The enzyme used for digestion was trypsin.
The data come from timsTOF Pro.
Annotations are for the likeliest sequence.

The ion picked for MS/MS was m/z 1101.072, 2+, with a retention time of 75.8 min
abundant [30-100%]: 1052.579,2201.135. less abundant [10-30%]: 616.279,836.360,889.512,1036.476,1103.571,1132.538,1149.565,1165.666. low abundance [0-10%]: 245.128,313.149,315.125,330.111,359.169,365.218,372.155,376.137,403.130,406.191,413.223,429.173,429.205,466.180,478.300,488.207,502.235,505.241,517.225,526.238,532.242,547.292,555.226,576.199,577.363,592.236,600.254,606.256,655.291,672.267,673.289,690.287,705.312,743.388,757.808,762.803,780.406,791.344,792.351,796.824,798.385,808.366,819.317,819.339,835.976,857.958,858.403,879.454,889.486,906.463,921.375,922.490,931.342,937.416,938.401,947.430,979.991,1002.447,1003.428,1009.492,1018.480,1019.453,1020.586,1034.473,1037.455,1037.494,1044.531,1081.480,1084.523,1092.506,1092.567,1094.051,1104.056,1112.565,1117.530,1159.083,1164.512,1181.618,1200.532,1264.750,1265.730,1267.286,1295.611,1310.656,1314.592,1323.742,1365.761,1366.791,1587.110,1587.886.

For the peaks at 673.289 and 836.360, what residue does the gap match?
It works out to 163.071, which fits tyrosine (Y) (residue mass 163.063).

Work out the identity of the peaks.
- 365.22: y3 +FAK
- 478.30: y4 +I
- 577.36: y5 +V
- 889.51: y8 +PNT
- 1052.58: y9 +Y
- 1165.67: y10 +L
- 1264.75: y11 +V
- 1365.76: y12 +T
- 1044.53: y18²⁺
- 245.13: b2 +LM
- 359.17: b3 +N
- 616.28: b5 +EQ
- 673.29: b6 +G
- 836.36: b7 +Y
- 937.42: b8 +T
- 1036.48: b9 +V
- 1149.57: b10 +L
- 655.29: b6-H2O
- 819.34: b7-NH3
- 1018.48: b9-H2O
- 1019.45: b9-NH3
- 1132.54: b10-NH3
- 1295.61: b11-NH3
- 808.37: a7
- 1092.57: prec-NH3²⁺
- 2201.14: prec
- 313.15: internal-PNT
- 429.17: internal-NEQG

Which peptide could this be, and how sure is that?
LMNEQGYTVLYPNTVIFAK, 99%

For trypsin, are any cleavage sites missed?
No missed sites.